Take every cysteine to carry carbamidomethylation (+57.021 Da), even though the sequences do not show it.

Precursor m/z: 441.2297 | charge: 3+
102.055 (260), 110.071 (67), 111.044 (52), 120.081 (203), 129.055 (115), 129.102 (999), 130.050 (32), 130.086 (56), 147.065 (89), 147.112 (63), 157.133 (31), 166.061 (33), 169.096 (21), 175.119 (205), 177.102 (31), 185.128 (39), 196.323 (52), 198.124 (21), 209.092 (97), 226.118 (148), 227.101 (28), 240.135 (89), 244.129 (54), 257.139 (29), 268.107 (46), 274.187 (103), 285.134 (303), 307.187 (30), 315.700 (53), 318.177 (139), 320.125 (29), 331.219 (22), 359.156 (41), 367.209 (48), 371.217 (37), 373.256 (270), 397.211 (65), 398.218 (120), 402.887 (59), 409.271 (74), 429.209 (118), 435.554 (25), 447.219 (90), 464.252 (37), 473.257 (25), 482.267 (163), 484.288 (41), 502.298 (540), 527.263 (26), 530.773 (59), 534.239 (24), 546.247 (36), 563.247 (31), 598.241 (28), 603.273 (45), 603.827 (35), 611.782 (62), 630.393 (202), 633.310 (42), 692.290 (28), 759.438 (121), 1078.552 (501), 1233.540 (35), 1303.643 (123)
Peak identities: y1 +R (175.12) | y2 +V (274.19) | y3 +V (373.26) | y4 +E (502.30) | y5 +K (630.39) | y5(2+) (315.70) | y6 +E (759.44) | y8(2+) +GF (482.27) | y9 +D (1078.55) | y10(2+) +K (603.83) | y10(3+) (402.89) | b2 +DK (244.13) | b3 +D (359.16) | b5 +GF (563.25) | b6 +E (692.29) | y4-H2O (484.29) | y5-NH3(2+) (307.19) | y6-H2O(2+) (371.22) | y8-H2O(2+) (473.26) | y9-H2O(2+) (530.77) | b2-H2O (226.12) | b2-NH3 (227.10) | precursor-NH3(3+) (435.55) | int(DGF) (320.13) | Imm-E (102.06) | Imm-F (120.08)
Rank 1: DKDGFEKEVVR (prob. 99%)
PTMs: none
Molecular formula: C57H92N16O20
Theoretical neutral mass: 1320.6674 Da
Precursor mass error: -0.1 ppm
Share of listed intensity explained: 49%
Backbone bonds with an ion: 9 of 10
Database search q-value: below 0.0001
Protein: Alpha-1,4 glucan phosphorylase (SMACR_09126, A0A8S8ZGG3)
Organism: Sordaria macrospora
Precursor neutral mass: 1320.667 Da
Order not fixed by the main ion series: G4-F5

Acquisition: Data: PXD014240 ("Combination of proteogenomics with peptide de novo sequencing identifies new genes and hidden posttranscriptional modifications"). Organism: Sordaria macrospora. Experimental condition: strain: R19027 (wild type); genotype: wild type; genome: PRJNA391581; material: mycelium; time: 7 days; medium: BMM liquid medium; method: trypsin digestion, pH 8. Enzymatic digestion was performed using trypsin.